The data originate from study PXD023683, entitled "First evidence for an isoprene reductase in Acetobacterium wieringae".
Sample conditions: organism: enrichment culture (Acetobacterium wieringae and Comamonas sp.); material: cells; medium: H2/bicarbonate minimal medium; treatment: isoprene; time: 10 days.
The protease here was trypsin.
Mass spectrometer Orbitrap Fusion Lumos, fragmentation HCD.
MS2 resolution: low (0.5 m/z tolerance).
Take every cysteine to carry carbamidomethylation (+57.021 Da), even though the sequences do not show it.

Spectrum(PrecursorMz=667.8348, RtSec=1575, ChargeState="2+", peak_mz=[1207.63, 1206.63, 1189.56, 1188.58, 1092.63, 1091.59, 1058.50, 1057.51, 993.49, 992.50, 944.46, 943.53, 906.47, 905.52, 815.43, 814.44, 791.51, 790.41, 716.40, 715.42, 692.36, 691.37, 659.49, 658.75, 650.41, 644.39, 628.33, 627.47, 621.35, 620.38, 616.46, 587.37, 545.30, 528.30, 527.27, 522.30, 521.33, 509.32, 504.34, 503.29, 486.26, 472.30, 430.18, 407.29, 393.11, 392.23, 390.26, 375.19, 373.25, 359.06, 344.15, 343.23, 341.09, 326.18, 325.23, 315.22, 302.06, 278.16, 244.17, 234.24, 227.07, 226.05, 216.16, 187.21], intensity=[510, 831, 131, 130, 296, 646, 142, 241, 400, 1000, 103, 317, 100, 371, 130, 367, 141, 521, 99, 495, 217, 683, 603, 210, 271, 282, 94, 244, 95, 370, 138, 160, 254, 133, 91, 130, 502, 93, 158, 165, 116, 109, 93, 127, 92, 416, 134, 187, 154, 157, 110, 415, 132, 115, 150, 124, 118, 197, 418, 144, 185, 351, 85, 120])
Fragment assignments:
ion	m/z
a2	216.16
b2	244.17
y2	278.16
a3	315.22
b3-H2O	325.23
b3	343.23
y3-NH3	375.19
y3	392.23
y3 iso1	393.11
b4	430.18
b9²⁺	472.30
y4-H2O	503.29
y4	521.33
y4 iso1	522.30
b5-H2O	527.27
b5-NH3	528.30
b5	545.30
y5	620.38
y5 iso1	621.35
b6	644.39
prec-H2O²⁺	658.75
y6	691.37
y6 iso1	692.36
b7	715.42
b7 iso1	716.40
y7	790.41
y7 iso1	791.51
b8	814.44
b8 iso1	815.43
y8	905.52
y8 iso1	906.47
b9	943.53
b9 iso1	944.46
y9	992.50
y9 iso1	993.49
b10	1057.51
b10 iso1	1058.50
y10	1091.59
y10 iso1	1092.63
b11	1188.58
y11-NH3	1189.56
y11	1206.63
y11 iso1	1207.63
ID: KDVSDVAVENMK
Assignment confidence: 0.99
Modified residues: none; Error: +0.2 ppm; Bond coverage: 11 of 11; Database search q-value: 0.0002